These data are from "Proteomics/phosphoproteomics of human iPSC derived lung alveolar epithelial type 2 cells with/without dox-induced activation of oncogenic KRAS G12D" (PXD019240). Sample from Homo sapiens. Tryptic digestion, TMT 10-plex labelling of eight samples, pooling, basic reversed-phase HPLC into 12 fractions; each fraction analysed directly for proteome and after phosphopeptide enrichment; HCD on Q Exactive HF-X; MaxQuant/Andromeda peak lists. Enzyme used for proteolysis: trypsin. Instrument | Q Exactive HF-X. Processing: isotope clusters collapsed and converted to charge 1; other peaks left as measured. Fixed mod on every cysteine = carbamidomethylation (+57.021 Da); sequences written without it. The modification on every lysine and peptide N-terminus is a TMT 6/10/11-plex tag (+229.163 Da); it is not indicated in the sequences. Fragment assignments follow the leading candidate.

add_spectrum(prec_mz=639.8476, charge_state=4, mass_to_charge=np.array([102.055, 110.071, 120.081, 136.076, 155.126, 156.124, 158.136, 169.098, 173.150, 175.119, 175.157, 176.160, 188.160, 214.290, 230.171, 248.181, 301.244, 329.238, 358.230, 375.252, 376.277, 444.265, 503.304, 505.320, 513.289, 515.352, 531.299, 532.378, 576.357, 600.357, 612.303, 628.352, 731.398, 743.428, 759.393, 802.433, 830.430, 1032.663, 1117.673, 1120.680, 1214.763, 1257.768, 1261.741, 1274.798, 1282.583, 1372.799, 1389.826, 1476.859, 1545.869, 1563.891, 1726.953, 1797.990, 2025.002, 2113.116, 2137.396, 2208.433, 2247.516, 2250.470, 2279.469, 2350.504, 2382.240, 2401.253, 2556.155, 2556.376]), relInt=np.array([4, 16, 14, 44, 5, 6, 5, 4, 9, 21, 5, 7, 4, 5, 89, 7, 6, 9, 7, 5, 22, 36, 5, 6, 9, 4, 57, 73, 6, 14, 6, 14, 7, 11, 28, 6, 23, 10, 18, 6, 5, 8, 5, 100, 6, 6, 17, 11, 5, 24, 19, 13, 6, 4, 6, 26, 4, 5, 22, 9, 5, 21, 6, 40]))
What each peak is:
175.12: y1 +R
532.38: y2 +K
1274.80: y7
1389.83: y8 +N[+0.9840]
1476.86: y9 +S
1563.89: y10 +S
1726.95: y11 +Y
1797.99: y12 +A
2113.12: y15 +SPM
329.24: b1 +V
444.27: b2 +D
531.30: b3 +S
628.35: b4 +P
759.39: b5 +M
830.43: b6 +A
1282.58: b10
2025.00: b15
515.35: y2-NH3
1257.77: y7-NH3
1372.80: y8-NH3
1545.87: y10-H2O
513.29: b3-H2O
301.24: a1
503.30: a3
600.36: a4
731.40: a5
802.43: a6
2556.38: prec
136.08: immonium Y
230.17: cleaved tag
Interpretation: VDSPMAYSSN[+0.9840]GKVNDKR
P(correct): 99%
Modifications: deamidation on N10
Elemental formula: C101[13C]12H185N26[15N]3O35S
Monoisotopic mass: 2555.3622 Da
Matched intensity: 70%
Residues whose order the peaks leave open: G11-D15